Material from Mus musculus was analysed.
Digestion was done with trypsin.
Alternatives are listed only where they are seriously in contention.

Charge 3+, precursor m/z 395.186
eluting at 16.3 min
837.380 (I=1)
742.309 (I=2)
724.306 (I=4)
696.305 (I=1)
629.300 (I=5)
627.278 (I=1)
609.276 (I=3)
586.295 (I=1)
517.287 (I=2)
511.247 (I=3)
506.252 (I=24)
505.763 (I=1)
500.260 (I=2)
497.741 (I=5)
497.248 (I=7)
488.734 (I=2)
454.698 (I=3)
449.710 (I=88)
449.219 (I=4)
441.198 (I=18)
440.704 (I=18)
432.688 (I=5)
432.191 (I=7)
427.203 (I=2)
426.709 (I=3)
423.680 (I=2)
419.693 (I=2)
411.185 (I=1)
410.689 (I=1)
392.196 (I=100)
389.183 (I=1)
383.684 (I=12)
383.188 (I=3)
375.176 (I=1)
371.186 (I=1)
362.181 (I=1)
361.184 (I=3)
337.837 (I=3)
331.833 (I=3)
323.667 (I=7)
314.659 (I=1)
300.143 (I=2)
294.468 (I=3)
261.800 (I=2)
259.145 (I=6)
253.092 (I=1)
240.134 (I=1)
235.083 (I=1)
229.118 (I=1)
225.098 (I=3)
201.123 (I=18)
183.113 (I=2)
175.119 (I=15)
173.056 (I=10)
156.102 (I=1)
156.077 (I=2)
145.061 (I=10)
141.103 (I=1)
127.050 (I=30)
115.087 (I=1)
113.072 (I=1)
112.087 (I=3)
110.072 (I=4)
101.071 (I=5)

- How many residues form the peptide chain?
  It has 10 residues.

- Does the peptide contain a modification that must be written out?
  Yes, the peptide has deamidation on N4.

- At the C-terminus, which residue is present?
  Arginine, R.

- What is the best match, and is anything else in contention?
  GDIN[+0.9840]HERGER 0.99

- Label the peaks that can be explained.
  imm. H (110.072) | imm. R-NH3 (112.087) | a2 (145.061) | b2 (173.056) | y1 (175.119) | int DI-CO (201.123) | int N[+0.9840]H-CO (225.098) | int DI (229.118) | int N[+0.9840]H (253.092) | y4++ (259.145) | y7+++ (300.143) | y5-H2O++ (314.659) | y5++ (323.667) | y8+++ (337.837) | y3 (361.184) | y6-H2O++ (383.188) | y6-NH3++ (383.684) | parent-H2O+++ (389.183) | y6++ (392.196) | b8++ (440.704) | y7-NH3++ (441.198) | y7++ (449.710) | y8-H2O++ (497.248) | y8-NH3++ (497.741) | y4-NH3 (500.260) | y8++ (506.252) | y4 (517.287) | y5-NH3 (629.300)